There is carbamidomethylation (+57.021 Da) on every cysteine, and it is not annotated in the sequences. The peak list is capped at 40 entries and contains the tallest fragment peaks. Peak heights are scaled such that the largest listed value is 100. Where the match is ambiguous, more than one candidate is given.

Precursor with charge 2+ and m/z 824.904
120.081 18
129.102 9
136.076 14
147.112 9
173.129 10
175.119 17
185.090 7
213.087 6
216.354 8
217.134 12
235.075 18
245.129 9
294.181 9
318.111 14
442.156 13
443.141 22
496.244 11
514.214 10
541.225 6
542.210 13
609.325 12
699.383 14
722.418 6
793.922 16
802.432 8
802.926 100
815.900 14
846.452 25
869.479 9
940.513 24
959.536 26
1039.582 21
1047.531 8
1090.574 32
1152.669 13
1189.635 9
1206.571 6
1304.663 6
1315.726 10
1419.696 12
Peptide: QTDDVMLFYTIFR, probability 0.99
Modifications: none | Calculated monoisotopic mass: 1647.7967 Da | Share of listed intensity explained: 41% | Cleavages seen: 8 of 12 | Taxon: Mus musculus | Observed mass: 1647.793 Da | Order taken from the database: Q1-T2, Y9-F12
Fragment matches:
175.119 → y1 +R
699.383 → y5
846.452 → y6 +F
959.536 → y7 +L
1090.574 → y8 +M
1189.635 → y9 +V
1304.663 → y10 +D
1419.696 → y11 +D
213.087 → b2-NH3
442.156 → b4-H2O
443.141 → b4-NH3
541.225 → b5-H2O
542.210 → b5-NH3
815.900 → precursor-H2O++
120.081 → immonium F
136.076 → immonium Y

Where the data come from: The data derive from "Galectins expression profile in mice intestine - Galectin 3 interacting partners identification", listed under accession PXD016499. The analysed material came from Mus musculus. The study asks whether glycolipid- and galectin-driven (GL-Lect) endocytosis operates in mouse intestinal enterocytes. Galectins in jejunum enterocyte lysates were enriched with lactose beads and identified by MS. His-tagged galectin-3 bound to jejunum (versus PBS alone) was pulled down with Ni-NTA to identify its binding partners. Sample conditions: strain: C57BL/6; material: jejunum enterocytes. The peptides result from digestion with trypsin. MS/MS fragmentation: HCD.